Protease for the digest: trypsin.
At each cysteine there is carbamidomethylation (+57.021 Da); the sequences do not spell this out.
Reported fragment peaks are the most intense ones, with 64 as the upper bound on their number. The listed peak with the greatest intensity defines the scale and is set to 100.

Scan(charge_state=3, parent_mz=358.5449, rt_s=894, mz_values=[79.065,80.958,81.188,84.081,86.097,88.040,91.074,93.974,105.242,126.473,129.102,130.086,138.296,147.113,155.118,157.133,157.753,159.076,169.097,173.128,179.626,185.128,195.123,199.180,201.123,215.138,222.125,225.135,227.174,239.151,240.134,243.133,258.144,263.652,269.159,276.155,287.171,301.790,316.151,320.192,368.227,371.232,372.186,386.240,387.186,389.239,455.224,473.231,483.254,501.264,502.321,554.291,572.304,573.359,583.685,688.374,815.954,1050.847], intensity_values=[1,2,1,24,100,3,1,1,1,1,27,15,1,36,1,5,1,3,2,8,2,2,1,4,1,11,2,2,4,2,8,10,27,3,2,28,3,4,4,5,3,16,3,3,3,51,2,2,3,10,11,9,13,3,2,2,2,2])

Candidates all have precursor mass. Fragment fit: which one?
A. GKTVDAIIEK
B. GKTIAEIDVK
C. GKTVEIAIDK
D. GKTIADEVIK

Option A. Ion types: b and y; matched: 10 for A, 2 for B, 4 for C and 2 for D.

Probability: 99%
Assigned peaks:
147.113,y1
276.155,y2
389.239,y3
195.123,y3^2
502.321,y4
573.359,y5
287.171,b3
386.240,b4
501.264,b5
572.304,b6
129.102,y1-H2O
130.086,y1-NH3
258.144,y2-H2O
371.232,y3-H2O
169.097,b2-NH3
269.159,b3-H2O
368.227,b4-H2O
483.254,b5-H2O
554.291,b6-H2O
157.133,internal AI-CO
173.128,internal TV-CO
185.128,internal AI
199.180,internal II-CO
201.123,internal TV
215.138,internal IE-CO
227.174,internal II
243.133,internal IE
316.151,internal TVD
387.186,internal TVDA
84.081,imm. K-NH3
86.097,imm. L/I
88.040,imm. D